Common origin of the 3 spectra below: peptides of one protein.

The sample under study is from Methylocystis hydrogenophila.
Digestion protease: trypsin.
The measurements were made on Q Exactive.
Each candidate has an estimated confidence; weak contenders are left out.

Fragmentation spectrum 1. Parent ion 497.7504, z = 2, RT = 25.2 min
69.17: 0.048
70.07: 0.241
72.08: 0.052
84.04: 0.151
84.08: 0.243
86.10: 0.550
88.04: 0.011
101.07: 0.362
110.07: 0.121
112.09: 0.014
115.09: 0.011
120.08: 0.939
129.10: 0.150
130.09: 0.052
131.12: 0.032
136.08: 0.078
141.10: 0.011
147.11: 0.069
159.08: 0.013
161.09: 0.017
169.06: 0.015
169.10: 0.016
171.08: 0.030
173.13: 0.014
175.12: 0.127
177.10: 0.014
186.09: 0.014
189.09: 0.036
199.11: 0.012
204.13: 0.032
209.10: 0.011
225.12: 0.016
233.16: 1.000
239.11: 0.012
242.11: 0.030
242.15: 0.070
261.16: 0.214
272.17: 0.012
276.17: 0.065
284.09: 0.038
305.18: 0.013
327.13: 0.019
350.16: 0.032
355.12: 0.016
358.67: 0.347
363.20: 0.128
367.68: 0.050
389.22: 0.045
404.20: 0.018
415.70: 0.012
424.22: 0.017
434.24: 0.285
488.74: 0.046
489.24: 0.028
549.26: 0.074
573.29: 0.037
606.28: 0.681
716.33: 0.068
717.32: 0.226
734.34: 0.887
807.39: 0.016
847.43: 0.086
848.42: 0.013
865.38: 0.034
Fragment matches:
175.12 → y_1 +R
276.17 → y_2 +T
363.20 → y_3 +S
434.24 → y_4 +A
549.26 → y_5 +D
606.28 → y_6 +G
734.34 → y_7 +Q
367.68 → y_7(2+)
847.43 → y_8 +L
424.22 → y_8(2+)
261.16 → b_2 +FL
389.22 → b_3 +Q
716.33 → y_7-18
717.32 → y_7-17
358.67 → y_7-18(2+)
415.70 → y_8-17(2+)
233.16 → a_2
488.74 → p-18(2+)
489.24 → p-17(2+)
159.08 → int AS
161.09 → int ST-28
171.08 → int ST-18
186.09 → int QG
189.09 → int ST
242.15 → int LQ
84.04 → imm Q-17
86.10 → imm L/I
88.04 → imm D
101.07 → imm Q
112.09 → imm R-17
120.08 → imm F
Best match: FLQGDASTR [0.99]

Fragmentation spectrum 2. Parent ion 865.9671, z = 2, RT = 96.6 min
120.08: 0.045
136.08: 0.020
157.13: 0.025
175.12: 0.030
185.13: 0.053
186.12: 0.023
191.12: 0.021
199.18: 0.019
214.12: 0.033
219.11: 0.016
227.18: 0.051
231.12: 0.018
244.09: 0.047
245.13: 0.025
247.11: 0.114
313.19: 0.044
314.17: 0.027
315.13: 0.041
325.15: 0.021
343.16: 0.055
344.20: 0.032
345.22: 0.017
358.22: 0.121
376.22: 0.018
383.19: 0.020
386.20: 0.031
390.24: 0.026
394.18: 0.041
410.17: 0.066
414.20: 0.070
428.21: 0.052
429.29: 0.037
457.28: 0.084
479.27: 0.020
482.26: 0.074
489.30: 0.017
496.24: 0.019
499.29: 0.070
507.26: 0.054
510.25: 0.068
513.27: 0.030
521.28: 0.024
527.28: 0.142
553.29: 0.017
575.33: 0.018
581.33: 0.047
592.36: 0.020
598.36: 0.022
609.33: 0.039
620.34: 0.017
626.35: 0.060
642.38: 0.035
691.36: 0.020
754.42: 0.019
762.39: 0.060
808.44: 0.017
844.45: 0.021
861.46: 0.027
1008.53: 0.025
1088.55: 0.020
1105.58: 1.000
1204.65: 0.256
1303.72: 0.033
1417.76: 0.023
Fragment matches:
175.12 → y_1 +R
345.22 → y_3 +GL
691.36 → y_6 +MSQ
762.39 → y_7 +A
861.46 → y_8 +V
1008.53 → y_9 +F
1105.58 → y_10 +P
553.29 → y_10(2+)
1204.65 → y_11 +V
1303.72 → y_12 +V
1417.76 → y_13 +N
185.13 → b_2 +LA
314.17 → b_3 +E
428.21 → b_4 +N
527.28 → b_5 +V
626.35 → b_6 +V
1088.55 → y_10-17
510.25 → b_5-17
609.33 → b_6-17
157.13 → a_2
499.29 → a_5
186.12 → int NV-28
214.12 → int NV
244.09 → int EN
245.13 → int PF
313.19 → int NVV
315.13 → int AEN
325.15 → int ENV-18
343.16 → int ENV
386.20 → int SQGL
414.20 → int AENV
120.08 → imm F
Best match: LAENVVPFVAMSQGLR [0.99]

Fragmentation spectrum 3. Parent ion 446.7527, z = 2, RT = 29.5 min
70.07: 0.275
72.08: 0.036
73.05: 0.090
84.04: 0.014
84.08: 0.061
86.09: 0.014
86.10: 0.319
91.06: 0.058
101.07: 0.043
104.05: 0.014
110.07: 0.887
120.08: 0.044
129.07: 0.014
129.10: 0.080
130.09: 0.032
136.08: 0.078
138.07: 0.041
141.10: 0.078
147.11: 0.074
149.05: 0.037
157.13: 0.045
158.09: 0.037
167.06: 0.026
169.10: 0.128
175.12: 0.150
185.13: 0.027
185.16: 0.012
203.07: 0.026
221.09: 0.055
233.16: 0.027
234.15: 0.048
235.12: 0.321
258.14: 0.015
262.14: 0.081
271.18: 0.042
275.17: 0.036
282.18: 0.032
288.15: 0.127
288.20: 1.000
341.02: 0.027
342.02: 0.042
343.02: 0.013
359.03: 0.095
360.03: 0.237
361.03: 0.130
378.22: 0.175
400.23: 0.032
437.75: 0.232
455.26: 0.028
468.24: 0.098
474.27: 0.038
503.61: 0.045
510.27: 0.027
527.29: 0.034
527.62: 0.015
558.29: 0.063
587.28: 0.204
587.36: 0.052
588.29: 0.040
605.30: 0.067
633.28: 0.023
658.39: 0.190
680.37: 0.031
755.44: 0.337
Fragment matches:
175.12 → y_1 +R
288.20 → y_2 +I
474.27 → y_4 +AD
658.39 → y_6 +AL
755.44 → y_7 +P
378.22 → y_7(2+)
235.12 → b_2 +HP
605.30 → b_6
158.09 → y_1-17
271.18 → y_2-17
437.75 → p-18(2+)
141.10 → int PA-28
157.13 → int AL-28
169.10 → int PA
185.13 → int AL
282.18 → int PAL
468.24 → int PALAD
70.07 → imm P
86.10 → imm L/I
110.07 → imm H
Best match: HPALADIR [0.99]

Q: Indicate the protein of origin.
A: tRNA threonylcarbamoyladenosine biosynthesis protein TsaE (tsaE, A0A3G8M1V1, Methylocystis rosea).

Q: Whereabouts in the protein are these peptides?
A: FLQGDASTR (181-189), LAENVVPFVAMSQGLR (228-243), HPALADIR (495-502).

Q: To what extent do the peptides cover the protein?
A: Coverage: 33 of 516 residues, 6%.